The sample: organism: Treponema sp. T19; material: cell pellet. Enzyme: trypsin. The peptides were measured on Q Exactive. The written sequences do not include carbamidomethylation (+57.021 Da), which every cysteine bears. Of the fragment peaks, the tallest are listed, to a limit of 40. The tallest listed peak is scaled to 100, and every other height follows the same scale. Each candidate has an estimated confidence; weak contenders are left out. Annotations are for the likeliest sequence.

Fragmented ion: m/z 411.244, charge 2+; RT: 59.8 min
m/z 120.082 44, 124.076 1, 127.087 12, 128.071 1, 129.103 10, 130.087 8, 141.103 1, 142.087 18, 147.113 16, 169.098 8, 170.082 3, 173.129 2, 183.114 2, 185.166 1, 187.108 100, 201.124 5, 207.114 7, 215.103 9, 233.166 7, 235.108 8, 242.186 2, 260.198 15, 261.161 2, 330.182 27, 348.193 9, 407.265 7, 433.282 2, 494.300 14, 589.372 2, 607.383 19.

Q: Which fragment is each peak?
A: {"a2": 187.108, "imm. F": 120.082, "int. LSF-18": 330.182, "y5": 607.383, "y1": 147.113, "y2": 260.198, "y4": 494.300, "y1-18": 129.103, "int. LSF": 348.193, "b2": 215.103, "int. SF": 235.108, "y1-17": 130.087, "int. FI-28": 233.166, "int. SF-28": 207.114, "y3": 407.265, "int. LS": 201.124, "y2-18": 242.186, "y5-18": 589.372, "int. LS-28": 173.129, "int. FI": 261.161, "int. LS-18": 183.114}

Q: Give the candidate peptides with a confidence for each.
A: DVLSFIK (0.98)

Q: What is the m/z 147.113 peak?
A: The annotation at m/z 147.113 is y1, which stands for the last residue (K), charge 1+.